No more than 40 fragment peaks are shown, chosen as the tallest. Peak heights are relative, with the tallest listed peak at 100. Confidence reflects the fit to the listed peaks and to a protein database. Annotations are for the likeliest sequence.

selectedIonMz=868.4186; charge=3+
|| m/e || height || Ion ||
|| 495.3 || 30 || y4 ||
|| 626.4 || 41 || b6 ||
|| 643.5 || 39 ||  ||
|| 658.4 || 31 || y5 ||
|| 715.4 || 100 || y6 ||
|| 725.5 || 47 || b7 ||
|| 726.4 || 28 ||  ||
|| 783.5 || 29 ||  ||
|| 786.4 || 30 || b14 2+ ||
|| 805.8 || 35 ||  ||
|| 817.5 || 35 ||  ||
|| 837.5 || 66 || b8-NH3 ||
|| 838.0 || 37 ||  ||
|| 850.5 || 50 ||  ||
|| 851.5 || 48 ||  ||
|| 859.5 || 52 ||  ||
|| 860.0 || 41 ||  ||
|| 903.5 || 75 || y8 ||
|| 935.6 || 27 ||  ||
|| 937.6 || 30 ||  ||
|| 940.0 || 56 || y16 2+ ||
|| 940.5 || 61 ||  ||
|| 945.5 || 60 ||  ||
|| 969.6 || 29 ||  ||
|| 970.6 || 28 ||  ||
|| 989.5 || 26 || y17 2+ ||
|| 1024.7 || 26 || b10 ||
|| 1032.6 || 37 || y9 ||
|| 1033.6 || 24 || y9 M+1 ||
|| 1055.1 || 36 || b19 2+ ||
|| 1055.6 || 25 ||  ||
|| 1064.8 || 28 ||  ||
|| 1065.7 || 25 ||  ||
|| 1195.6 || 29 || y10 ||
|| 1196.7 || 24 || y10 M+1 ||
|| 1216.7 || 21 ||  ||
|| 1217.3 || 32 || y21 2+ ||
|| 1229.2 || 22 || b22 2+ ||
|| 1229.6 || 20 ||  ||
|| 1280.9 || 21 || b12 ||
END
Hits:
1. AVLDQVVQ(deam)GLQQQYEGMGYYNAK, 0.55
2. AVLDQVVQGLQ(deam)QQYEGMGYYNAK, 0.20
3. AVLDQVVQGLQQ(deam)QYEGMGYYNAK, 0.15
The peaks do not settle the modification site.
Precursor neutral mass: 2602.234 Da

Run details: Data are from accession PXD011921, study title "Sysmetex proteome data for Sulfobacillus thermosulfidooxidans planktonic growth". Recorded for this sample: organism: Sulfobacillus thermosulfidooxidans; strain: DSM 9293; genome: GCF_900176145.1; material: planktonic cells. Digestion protease: trypsin. Analysis was carried out on LTQ Orbitrap Elite. Expect fragment mass errors of up to 0.5 m/z.